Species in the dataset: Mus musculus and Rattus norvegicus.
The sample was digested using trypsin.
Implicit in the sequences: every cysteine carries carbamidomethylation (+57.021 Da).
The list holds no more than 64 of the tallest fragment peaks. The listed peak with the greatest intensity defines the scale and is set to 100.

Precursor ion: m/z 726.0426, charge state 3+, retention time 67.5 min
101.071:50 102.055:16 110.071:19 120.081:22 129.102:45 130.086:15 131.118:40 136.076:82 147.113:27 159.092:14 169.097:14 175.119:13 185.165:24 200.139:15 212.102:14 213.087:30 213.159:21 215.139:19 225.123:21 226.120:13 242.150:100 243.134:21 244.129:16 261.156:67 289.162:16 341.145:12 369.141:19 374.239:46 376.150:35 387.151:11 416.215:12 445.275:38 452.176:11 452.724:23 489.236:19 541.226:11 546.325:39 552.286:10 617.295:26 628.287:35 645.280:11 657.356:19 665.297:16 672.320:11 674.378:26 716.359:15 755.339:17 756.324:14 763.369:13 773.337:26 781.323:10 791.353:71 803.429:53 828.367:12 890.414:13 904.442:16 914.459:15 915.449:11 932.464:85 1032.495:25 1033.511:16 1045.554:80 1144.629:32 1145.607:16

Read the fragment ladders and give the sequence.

From precursor m/z 726.0426 and charge 3+, the neutral mass comes to 2175.106 Da.

y series, C-terminal end first, starting from the mass of water plus a proton (19.018):
y1 147.113: +128.095 = K
y2 261.156: +114.043 = N
y3 374.239: +113.083 = L/I
y4 445.275: +71.036 = A
y5 546.325: +101.050 = T
y6 674.378: +128.053 = Q
y7 803.429: +129.051 = E
y8 932.464: +129.035 = E
y9 1045.554: +113.090 = L/I
y10 1144.629: +99.075 = V
Last y ion to whole peptide (MH+): 1031.48 = an unread stretch

Beginning at a proton (1.007), read the b ions from the N-terminus:
b2 242.150: +241.143 = a gap, perhaps L/I + Q
b4 416.215: +174.065 = maybe S + S
b6 628.287: +212.072 = a gap, perhaps D + P
b7 791.353: +163.066 = Y
b8 904.442: +113.089 = L/I
b9 1032.495: +128.053 = Q

These singly charged ions give only part of the sequence: [gap 241.143][gap 174.065][gap 212.072]YLQVLEEQTALNK. Leu and Ile weigh the same, so both are written L.

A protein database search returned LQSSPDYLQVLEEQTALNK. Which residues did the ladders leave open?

241.143: LQ, 241.143 by calculation
174.065: SS, 174.064 by calculation
212.072: PD, 212.080 by calculation
Its calculated mass is 2175.106 Da, and the precursor gives 2175.106.

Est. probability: 99%
Annotated peaks: imm. Q (101.071), imm. E (102.055), y1-18 (129.102), y1-17 (130.086), imm. Y (136.076), y1 (147.113), internal VL-28 (185.165), internal PD (213.087), internal VL (213.159), internal LE-28 (215.139), b2-17 (225.123), b2 (242.150), internal LE (243.134), y2-17 (244.129), y2 (261.156), internal EEQ-18 (369.141), y3 (374.239), internal PDY (376.150), internal EEQ (387.151), b4 (416.215), y4 (445.275), internal PDYL (489.236), y5 (546.325), internal PDYLQ (617.295), b6 (628.287), y6-17 (657.356), y6 (674.378), internal PDYLQV (716.359), b7-18 (773.337), b7 (791.353), y7 (803.429), b8 (904.442), y8-18 (914.459), y8-17 (915.449), y8 (932.464), b9 (1032.495), y9 (1045.554), y10 (1144.629)